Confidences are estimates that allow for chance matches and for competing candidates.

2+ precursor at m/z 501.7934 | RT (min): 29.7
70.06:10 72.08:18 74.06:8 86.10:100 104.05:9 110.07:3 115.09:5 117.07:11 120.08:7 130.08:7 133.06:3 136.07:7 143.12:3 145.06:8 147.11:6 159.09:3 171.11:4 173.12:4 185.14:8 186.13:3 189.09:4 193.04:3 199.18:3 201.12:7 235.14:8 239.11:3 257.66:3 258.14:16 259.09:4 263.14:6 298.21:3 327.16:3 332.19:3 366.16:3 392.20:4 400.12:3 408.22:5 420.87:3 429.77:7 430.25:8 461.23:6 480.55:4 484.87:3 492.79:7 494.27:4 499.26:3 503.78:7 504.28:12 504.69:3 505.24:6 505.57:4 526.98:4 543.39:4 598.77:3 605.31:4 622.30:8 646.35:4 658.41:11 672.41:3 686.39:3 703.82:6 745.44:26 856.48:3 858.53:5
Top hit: SGLSDVALLK [0.99]
Mods: none | Calculated monoisotopic mass: 1001.5757 Da | Mass error: -3.5 ppm | Backbone bonds with an ion: 5 of 9 | Protein: Oxidoreductase, thiamine diP-binding and 4Fe-4S cluster binding protein (MEALZ_3939, G4T0J1) | Taxon: Methylotuvimicrobium alcaliphilum | Measured neutral mass: 1001.572 Da
Peak assignments:
72.08  imm. V
86.10  imm. L/I
117.07  a2
143.12  int(GL-28)
145.06  b2
147.11  y1
171.11  int(GL)
201.12  int(LS)
258.14  b3
298.21  int(ALL)
327.16  b4-18
429.77  y8^2
492.79  precursor-18^2
543.39  y5
658.41  y6
745.44  y7
856.48  b9
858.53  y8

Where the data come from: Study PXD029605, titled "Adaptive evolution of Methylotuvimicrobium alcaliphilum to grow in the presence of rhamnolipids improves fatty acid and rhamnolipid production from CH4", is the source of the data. The sample originates from Methylotuvimicrobium alcaliphilum 20Z. The sample: material: cells; medium: Pi medium with methane. The proteins were cleaved with trypsin. MS used: 6550 iFunnel Q-TOF LC/MS.